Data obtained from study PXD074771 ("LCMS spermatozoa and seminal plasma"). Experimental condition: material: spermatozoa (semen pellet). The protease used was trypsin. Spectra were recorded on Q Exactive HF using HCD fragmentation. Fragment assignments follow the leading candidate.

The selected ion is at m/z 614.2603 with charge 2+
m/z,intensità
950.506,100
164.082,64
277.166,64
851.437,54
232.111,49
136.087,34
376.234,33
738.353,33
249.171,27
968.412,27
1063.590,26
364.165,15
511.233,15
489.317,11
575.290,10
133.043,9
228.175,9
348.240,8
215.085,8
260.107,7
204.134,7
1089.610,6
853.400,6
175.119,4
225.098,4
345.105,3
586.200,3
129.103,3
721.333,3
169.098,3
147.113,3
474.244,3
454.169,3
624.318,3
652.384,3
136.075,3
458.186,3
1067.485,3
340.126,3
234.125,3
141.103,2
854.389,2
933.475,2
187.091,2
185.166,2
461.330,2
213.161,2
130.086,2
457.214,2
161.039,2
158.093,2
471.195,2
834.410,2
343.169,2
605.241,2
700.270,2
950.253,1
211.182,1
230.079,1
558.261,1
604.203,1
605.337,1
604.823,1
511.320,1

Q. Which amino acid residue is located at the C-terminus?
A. The residue is lysine (K).

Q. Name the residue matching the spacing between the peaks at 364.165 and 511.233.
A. The observed gap, 147.068, agrees with the residue mass of phenylalanine (F), 147.068.

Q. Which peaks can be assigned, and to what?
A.
mz,ion
232.111,a2
968.412,y8
364.165,y3
511.233,y4
133.043,a1
260.107,b2
204.134,y2
345.105,int. DDN
129.103,y1-H2O
721.333,y6-NH3
147.113,y1
624.318,y5
458.186,int. DDNI
1067.485,y9
130.086,y1-NH3
604.203,b5

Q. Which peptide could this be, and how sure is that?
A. C[Carbamidomethyl]VDDNIFC[Carbamidomethyl]GK (99%)

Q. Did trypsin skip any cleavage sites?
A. None were missed.

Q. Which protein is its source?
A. Disintegrin and metalloproteinase domain-containing protein 1a-like (LOC100057504, F7D753), residues 590 to 599; number of other genes with the same peptide: 1.

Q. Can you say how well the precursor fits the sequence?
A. The computed m/z is 614.2603; the error is therefore 0.0 ppm.